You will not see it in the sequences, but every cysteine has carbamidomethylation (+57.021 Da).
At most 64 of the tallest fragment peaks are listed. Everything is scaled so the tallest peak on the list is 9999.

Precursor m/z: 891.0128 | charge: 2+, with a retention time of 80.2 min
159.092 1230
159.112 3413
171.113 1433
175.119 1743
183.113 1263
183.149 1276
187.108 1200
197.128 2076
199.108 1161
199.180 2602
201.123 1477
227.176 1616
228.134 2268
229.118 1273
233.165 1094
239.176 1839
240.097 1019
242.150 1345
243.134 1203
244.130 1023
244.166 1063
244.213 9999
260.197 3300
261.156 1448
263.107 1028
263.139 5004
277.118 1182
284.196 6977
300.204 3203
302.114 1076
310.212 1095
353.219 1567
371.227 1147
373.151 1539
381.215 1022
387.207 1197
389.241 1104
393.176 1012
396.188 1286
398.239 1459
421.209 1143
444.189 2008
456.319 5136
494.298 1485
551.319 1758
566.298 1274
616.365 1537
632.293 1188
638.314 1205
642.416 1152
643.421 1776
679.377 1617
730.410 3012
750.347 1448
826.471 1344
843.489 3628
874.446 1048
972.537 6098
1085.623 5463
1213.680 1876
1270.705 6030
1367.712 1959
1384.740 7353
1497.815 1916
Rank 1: LGILNGQIELNNLELK
Estimated probability: 99%
Elemental formula: C79H137N21O25
Precursor mass error: +0.9 ppm
Bonds covered: 12 of 15
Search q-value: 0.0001
Protein match: Chorein, putative (EHI_067970, C4LTZ3)
Peaks accounted for:
b2: 171.11
int(IL-CO): 199.18
int(IL): 227.18
int(LN): 228.13
int(QI): 242.15
int(IE): 243.13
y2: 260.20
b3: 284.20
y3-H2O: 371.23
y3: 389.24
int(GILN): 398.24
b5-NH3: 494.30
b6-NH3: 551.32
y5: 616.37
b7-NH3: 679.38
y6: 730.41
y7-NH3: 826.47
y7: 843.49
y8: 972.54
y9: 1085.62
y10: 1213.68
y11: 1270.71
y12-NH3: 1367.71
y12: 1384.74
y13: 1497.82

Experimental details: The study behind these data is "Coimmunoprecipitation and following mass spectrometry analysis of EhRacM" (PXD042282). The analysed material came from Entamoeba histolytica HM-1:IMSS. Sample details: strain: HM-1:IMSS; material: trophozoites; genotype: HA-EhRacM overexpression; treatment: DSP crosslinking; medium: BIS medium; extract: anti-HA co-immunoprecipitation eluate. Protein digestion was performed with trypsin. Spectra from Orbitrap Fusion Lumos.